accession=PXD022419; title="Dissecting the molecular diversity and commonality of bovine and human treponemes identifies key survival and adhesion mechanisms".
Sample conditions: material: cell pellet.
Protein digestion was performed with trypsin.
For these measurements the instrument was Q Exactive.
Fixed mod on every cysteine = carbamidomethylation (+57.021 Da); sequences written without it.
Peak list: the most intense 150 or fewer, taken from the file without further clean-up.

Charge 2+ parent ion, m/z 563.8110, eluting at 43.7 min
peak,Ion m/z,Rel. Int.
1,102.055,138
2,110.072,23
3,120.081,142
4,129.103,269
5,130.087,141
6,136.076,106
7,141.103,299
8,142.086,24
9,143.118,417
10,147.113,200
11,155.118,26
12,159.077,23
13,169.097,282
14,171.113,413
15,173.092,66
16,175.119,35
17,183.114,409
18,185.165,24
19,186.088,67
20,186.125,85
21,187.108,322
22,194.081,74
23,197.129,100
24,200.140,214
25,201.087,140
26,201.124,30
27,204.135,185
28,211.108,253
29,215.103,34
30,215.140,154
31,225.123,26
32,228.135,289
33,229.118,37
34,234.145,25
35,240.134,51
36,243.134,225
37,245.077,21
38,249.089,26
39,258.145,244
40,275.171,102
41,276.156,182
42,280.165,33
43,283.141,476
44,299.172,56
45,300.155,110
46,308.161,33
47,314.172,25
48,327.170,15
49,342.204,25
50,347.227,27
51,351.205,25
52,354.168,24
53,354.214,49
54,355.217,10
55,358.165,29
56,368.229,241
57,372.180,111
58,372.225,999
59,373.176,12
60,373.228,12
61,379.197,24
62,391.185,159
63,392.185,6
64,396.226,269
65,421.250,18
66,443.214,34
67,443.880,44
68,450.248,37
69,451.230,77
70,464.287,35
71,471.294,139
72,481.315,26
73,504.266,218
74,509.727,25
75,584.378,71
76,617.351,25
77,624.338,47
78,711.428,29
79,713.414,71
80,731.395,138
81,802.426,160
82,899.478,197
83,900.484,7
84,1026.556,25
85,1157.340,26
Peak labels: y1 +K (147.11) | y2 +E (276.16) | y3 +D (391.19) | y4 +I (504.27) | y5 +I (617.35) | y6 +N (731.40) | y7 +A (802.43) | y8 +P (899.48) | y8(2+) (450.25) | b2 +LN (228.14) | b4 +PA (396.23) | y1-18 (129.10) | y1-17 (130.09) | y2-18 (258.15) | y3-18 (373.18) | b2-17 (211.11) | b3-17 (308.16) | b4-17 (379.20) | a2 (200.14) | a4 (368.23) | int NPA (283.14) | int ANI (299.17) | int IID (342.20) | int IDE (358.17) | int PANIID (624.34) | imm. E (102.06) | y3 M+1 (392.19) | y8 M+1 (900.48)
Leading candidate: LNPANIIDEK - secure, 99%
PTMs: none
Elemental formula: C49H83N13O17
Intensity explained: 40%
Backbone bonds with an ion: 8 of 9
Observed mass: 1125.607 Da
Order not shown by the fragments: L1-N2
Looks chimeric with: VAELEIVPAGK/2 at m/z 563.33, with b2 (171.11) | y2 (204.14) | y3 (275.17) | b3 (300.16) | y4 (372.23) | y5 (471.29) | y6 (584.38)